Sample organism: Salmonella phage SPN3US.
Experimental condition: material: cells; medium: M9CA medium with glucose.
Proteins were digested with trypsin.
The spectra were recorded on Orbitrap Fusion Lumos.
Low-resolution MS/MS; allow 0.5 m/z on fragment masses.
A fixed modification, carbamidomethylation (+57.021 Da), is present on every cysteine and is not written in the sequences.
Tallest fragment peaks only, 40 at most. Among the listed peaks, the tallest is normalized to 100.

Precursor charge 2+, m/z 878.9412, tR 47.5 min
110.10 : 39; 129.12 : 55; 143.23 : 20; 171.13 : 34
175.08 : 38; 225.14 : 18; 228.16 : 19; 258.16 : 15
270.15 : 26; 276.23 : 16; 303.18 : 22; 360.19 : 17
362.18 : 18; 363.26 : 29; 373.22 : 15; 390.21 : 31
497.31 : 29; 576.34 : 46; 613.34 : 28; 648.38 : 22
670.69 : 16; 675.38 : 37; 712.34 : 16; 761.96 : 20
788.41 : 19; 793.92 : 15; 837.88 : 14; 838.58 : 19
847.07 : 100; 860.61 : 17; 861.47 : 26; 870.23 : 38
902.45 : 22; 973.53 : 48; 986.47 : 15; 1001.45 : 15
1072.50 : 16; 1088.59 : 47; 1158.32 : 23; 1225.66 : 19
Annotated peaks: y1+ +R 175.08 | y2+ +Q 303.18 | y3+ +S 390.21 | y5+ +SV 576.34 | y6+ +V 675.38 | y7+ +I 788.41 | y8+ +N 902.45 | y9+ +A 973.53 | y10+ +D 1088.59 | y11+ +H 1225.66 | y11++ 613.34 | y14++ +VM[Oxidation]D 793.92 | b2+ +AV 171.13 | b3+ +V 270.15 | y3-NH3+ 373.22 | precursor-H2O++ 870.23 | imm. H 110.10
Best candidate: AVVM[Oxidation]DHDANIVSVSQR (0.99)
Calculated monoisotopic mass: 1755.8574 Da
Intensity explained: 49%
Cleavages seen: 12 of 15
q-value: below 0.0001
Measured neutral mass: 1755.868 Da
Order taken from the database: A1-V2, M4-D5, S12-V13